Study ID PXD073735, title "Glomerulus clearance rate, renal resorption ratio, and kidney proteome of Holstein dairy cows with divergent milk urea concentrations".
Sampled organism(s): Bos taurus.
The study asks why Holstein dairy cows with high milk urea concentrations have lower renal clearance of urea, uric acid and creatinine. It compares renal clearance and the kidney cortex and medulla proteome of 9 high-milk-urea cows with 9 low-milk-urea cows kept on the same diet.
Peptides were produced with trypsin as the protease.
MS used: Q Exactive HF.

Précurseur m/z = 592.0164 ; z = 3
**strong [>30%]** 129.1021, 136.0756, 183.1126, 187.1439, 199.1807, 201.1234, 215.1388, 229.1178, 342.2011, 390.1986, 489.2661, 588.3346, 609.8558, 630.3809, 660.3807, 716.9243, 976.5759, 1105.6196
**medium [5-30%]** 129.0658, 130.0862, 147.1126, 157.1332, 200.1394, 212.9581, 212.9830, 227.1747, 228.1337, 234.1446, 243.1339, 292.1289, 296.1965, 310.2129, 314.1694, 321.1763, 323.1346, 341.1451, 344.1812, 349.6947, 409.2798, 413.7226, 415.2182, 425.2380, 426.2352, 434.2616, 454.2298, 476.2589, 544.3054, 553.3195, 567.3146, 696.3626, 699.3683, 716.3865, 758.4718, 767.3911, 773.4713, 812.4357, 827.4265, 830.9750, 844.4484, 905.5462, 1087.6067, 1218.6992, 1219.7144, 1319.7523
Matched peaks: y1 +K 147.1126 | y2 +S 234.1446 | y3 +S 321.1763 | y4 +L 434.2616 | y6 +PV 630.3809 | y7 +K 758.4718 | y8 +F 905.5462 | y9 +A 976.5759 | y10 +E 1105.6196 | y10(2+) 553.3195 | y11 +I 1218.6992 | y11(2+) 609.8558 | y12 +T 1319.7523 | y12(2+) 660.3807 | y13(2+) +I 716.9243 | y14(2+) +L 773.4713 | y15(2+) +D 830.9750 | b2 +LD 229.1178 | b3 +L 342.2011 | y1-H2O 129.1021 | y1-NH3 130.0862 | y10-H2O 1087.6067 | y10-H2O(2+) 544.3054 | a2 201.1234 | int(IT-CO) 187.1439 | int(LI-CO) 199.1807 | int(IT) 215.1388 | int(LI) 227.1747 | int(IE) 243.1339 | int(PVL) 310.2129 | int(IEA) 314.1694 | int(TIE) 344.1812 | int(TIEA) 415.2182
Likeliest peptide: LDLITIEAFKPVLSSK
Probability correct: 99%
Error: -0.8 ppm; Cleavages seen: 14 of 15; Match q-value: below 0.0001; From protein: Proteasome assembly chaperone 1 (PSMG1, Q0P5F2); Position in protein: 242-257; Order taken from the database: P11-V12